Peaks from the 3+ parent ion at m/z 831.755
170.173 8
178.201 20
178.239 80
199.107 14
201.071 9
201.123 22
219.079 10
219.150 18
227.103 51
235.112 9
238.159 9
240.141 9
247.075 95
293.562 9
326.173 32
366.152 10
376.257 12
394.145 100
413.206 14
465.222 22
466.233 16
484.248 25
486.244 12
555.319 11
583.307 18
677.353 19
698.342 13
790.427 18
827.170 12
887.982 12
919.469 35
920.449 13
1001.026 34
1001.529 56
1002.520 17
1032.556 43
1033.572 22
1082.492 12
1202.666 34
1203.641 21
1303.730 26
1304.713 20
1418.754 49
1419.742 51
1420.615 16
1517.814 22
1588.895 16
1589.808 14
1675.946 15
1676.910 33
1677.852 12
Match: MDFVPEVSAVDTGIIEIDADTKK - confident
Chemical formula: C109H177N25O39S
Matched intensity: 56%
Backbone bonds with an ion: 13 of 22
Precursor neutral mass: 2492.243 Da
Matched peaks:
170.173 8 ?
178.201 20 ?
178.239 80 ?
199.107 14 PE-CO internal
201.071 9 ?
201.123 22 ?
219.079 10 a2
219.150 18 ?
227.103 51 PE internal
235.112 9 ?
238.159 9 ?
240.141 9 ?
247.075 95 b2
293.562 9 ?
326.173 32 VPE internal
366.152 10 a3
376.257 12 y3
394.145 100 b3
413.206 14 PEVS internal
465.222 22 ?
466.233 16 ?
484.248 25 ?
486.244 12 ?
555.319 11 ?
583.307 18 PEVSAV internal
677.353 19 y6
698.342 13 ?
790.427 18 y7
827.170 12 ?
887.982 12 y17^2+
919.469 35 y8
920.449 13 ?
1001.026 34 y19^2+
1001.529 56 y19^2+ isotope
1002.520 17 ?
1032.556 43 y9
1033.572 22 ?
1082.492 12 ?
1202.666 34 y11
1203.641 21 ?
1303.730 26 y12
1304.713 20 ?
1418.754 49 y13
1419.742 51 ?
1420.615 16 ?
1517.814 22 y14
1588.895 16 ?
1589.808 14 ?
1675.946 15 ?
1676.910 33 ?
1677.852 12 ?

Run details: Sample: Pyropia haitanensis. Experimental condition: material: thalli; treatment: hydrated (control). Protease used: trypsin. Instrument: Orbitrap Fusion Lumos (fragmentation by HCD).